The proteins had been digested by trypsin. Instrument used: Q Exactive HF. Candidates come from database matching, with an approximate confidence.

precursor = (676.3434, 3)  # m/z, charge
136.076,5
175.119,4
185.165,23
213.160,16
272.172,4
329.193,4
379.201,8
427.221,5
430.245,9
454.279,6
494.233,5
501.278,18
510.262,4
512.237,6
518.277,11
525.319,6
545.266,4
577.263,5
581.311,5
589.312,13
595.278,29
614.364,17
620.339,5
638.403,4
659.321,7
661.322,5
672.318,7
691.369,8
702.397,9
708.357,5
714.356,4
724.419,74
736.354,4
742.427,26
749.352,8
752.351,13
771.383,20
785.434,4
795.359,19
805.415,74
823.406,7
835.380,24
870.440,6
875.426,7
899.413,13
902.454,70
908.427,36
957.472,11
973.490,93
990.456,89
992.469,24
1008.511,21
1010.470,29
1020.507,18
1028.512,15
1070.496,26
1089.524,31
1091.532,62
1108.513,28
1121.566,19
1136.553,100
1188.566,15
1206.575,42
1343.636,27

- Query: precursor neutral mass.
  It comes to 2026.008 Da, via (m/z − 1.00728) × 3.

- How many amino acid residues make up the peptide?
  18 residues in total.

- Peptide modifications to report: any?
  No, none.

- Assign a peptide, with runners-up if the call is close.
  IVLEQTHDANTPITDTMK [almost certain, 99%]

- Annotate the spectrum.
  805.415: y7+; 1091.532: y10+; 1206.575: y11+; 595.278: y5+; 1343.636: y12+; 185.165: a2+; 1121.566: b10+; 1020.507: y9+; 213.160: b2+; 1188.566: y11-H2O+; 899.413: y16-NH3++; 957.472: y17++; 379.201: y3+; 672.318: y12++; 875.426: b16++; 494.233: y4+; 708.357: y6+; 577.263: y5-H2O+; 427.221: int PITD
Looks chimeric with: VLYAC[Carbamidomethyl]QLASAPR/2 at m/z 674.86, with 175.119: y1+; 272.172: y2+; 430.245: y4+; 501.278: y5+; 614.364: y6+; 742.427: y7+; 902.454: y8+; 973.490: y9+; 1136.553: y10+